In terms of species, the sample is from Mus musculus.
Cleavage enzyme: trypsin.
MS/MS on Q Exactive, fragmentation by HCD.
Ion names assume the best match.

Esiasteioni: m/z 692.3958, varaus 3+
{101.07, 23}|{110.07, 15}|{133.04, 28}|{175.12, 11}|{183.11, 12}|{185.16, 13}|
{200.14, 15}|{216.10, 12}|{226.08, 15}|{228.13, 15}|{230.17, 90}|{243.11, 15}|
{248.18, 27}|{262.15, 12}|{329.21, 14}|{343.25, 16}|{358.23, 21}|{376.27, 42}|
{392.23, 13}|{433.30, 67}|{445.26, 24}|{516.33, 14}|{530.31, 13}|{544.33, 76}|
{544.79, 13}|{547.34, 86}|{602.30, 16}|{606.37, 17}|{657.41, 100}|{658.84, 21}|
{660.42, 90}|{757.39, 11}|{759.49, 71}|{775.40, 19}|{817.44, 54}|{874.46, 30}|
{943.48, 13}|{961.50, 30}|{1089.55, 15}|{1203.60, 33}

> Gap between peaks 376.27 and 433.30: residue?
A gap of 57.03 fits glycine (G), residue mass 57.02.

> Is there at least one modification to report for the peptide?
Affirmative: a TMT 6/10/11-plex tag on the N-terminus, carbamidomethylation on C5 and a TMT 6/10/11-plex tag on K15.

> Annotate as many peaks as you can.
b_4 = 657.41 | cleaved tag = 230.17 | y_4 = 660.42 | y_3 = 547.34 | b_3 = 544.33 | y_5 = 759.49 | y_2 = 433.30 | b_5 = 817.44 | y_1 = 376.27 | b_9 = 1203.60 | b_7 = 961.50 | b_6 = 874.46 | imm(C(cam)) = 133.04 | b_2 = 445.26 | imm(Q) = 101.07 | b_1 = 358.23 | internal NI = 228.13 | b_8 = 1089.55 | internal NI-CO = 200.14 | internal QN = 243.11 | a_3 = 516.33 | b_7-H2O = 943.48 | y_3-NH3 = 530.31 | internal SQ = 216.10

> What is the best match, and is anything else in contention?
[TMT6plex]-QSVLC[Carbamidomethyl]GSQNIVLNGK[TMT6plex] (prob. 99%)

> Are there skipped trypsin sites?
The peptide contains none.

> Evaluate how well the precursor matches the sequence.
The deviation from the calculated m/z of 692.3943 is +2.2 ppm.